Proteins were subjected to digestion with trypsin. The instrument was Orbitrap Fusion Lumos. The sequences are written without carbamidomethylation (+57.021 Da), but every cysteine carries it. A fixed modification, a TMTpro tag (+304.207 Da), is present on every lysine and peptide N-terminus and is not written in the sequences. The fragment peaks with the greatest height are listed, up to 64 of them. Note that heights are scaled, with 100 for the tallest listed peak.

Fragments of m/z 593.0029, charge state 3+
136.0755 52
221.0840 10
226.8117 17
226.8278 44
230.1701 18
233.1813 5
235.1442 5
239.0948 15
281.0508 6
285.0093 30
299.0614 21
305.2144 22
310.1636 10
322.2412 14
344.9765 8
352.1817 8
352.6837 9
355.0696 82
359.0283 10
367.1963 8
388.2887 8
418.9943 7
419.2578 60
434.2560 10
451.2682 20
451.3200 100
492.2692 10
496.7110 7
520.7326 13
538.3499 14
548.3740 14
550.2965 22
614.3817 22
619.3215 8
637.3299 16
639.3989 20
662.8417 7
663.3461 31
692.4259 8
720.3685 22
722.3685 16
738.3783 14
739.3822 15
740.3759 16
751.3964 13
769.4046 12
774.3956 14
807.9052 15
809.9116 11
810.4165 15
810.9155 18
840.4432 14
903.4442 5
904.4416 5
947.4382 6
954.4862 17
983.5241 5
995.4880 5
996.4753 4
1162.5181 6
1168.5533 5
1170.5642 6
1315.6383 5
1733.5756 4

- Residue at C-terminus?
  Lysine, K.

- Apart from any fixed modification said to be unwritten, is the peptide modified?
  The answer is no.

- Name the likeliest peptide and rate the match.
  EFSTANLATSK - 0.99

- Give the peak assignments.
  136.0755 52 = ?
221.0840 10 = ?
226.8117 17 = ?
226.8278 44 = ?
230.1701 18 = ?
233.1813 5 = ?
235.1442 5 = ?
239.0948 15 = ?
281.0508 6 = ?
285.0093 30 = ?
299.0614 21 = ?
305.2144 22 = tag ion
310.1636 10 = ?
322.2412 14 = ?
344.9765 8 = ?
352.1817 8 = ?
352.6837 9 = ?
355.0696 82 = ?
359.0283 10 = ?
367.1963 8 = ?
388.2887 8 = ?
418.9943 7 = ?
419.2578 60 = ?
434.2560 10 = b1
451.2682 20 = ?
451.3200 100 = y1
492.2692 10 = ?
496.7110 7 = ?
520.7326 13 = ?
538.3499 14 = y2
548.3740 14 = ?
550.2965 22 = ?
614.3817 22 = ?
619.3215 8 = ?
637.3299 16 = ?
639.3989 20 = y3
662.8417 7 = ?
663.3461 31 = ?
692.4259 8 = y4-H2O
720.3685 22 = ?
722.3685 16 = ?
738.3783 14 = ?
739.3822 15 = ?
740.3759 16 = ?
751.3964 13 = b4-H2O
769.4046 12 = b4
774.3956 14 = ?
807.9052 15 = ?
809.9116 11 = ?
810.4165 15 = ?
810.9155 18 = ?
840.4432 14 = b5
903.4442 5 = ?
904.4416 5 = ?
947.4382 6 = ?
954.4862 17 = b6
983.5241 5 = ?
995.4880 5 = ?
996.4753 4 = ?
1162.5181 6 = ?
1168.5533 5 = ?
1170.5642 6 = ?
1315.6383 5 = ?
1733.5756 4 = ?

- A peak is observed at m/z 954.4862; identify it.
  Ion b6 is the peak at m/z 954.4862: the first 6 residues (EFSTAN), charge 1+.

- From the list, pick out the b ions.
  b1, b4, b5 and b6.